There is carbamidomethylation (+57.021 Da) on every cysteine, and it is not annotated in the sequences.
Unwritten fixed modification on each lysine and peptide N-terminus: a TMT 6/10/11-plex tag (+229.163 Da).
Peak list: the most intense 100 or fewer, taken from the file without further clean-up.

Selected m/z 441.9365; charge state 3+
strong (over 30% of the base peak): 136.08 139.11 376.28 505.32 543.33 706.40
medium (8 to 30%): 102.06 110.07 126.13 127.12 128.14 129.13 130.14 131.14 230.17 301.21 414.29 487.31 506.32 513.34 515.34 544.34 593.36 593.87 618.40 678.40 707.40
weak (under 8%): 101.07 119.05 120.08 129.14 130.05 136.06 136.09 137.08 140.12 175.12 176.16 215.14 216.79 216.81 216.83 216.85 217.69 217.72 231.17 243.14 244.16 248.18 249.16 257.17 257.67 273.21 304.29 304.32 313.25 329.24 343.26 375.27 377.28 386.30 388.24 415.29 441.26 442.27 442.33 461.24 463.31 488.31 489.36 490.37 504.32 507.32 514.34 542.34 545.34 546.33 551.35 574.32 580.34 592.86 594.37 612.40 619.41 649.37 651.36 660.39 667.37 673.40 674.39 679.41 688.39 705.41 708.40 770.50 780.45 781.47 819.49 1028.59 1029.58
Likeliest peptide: ALEYIEK, probability 98%
PTMs: only the fixed ones | Molecular formula: C56[13C]8H104N10[15N]2O17 | Theoretical neutral mass: 1322.7851 Da | Precursor error: +1.9 ppm | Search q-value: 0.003 | Species: Rattus norvegicus
Peak identities:
| m/z | ion |
|---|---|
| 102.06 | Imm-E |
| 126.13 | tag reporter |
| 127.12 | tag reporter |
| 128.14 | tag reporter |
| 129.13 | tag reporter |
| 129.14 | tag reporter |
| 130.14 | tag reporter |
| 131.14 | tag reporter |
| 136.08 | Imm-Y |
| 137.08 | Imm-Y+i |
| 215.14 | int(LE-CO) |
| 230.17 | cleaved tag |
| 231.17 | cleaved tag+i |
| 243.14 | int(LE) |
| 244.16 | y2-H2O^2 |
| 273.21 | a1 |
| 301.21 | b1 |
| 376.28 | y1 |
| 377.28 | y1+i |
| 386.30 | a2 |
| 414.29 | b2 |
| 415.29 | b2+i |
| 487.31 | y2-H2O |
| 488.31 | y2-H2O+i |
| 505.32 | y2 |
| 506.32 | y2+i |
| 507.32 | y2+2i |
| 515.34 | a3 |
| 543.33 | b3 |
| 544.34 | b3+i |
| 545.34 | b3+2i |
| 618.40 | y3 |
| 619.41 | y3+i |
| 678.40 | a4 |
| 679.41 | a4+i |
| 688.39 | b4-H2O |
| 706.40 | b4 |
| 707.40 | b4+i |
| 708.40 | b4+2i |
| 781.47 | y4 |
| 819.49 | b5 |

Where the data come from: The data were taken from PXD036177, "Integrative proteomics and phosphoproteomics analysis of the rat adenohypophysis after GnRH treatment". The sample was sourced from Rattus norvegicus. The sample: material: adenohypophysis; multiplexed conditions: negative control and GnRH (gonadorelin) treated. The protein sample was treated with trypsin for digestion. Acquisition: HCD on Q Exactive HF.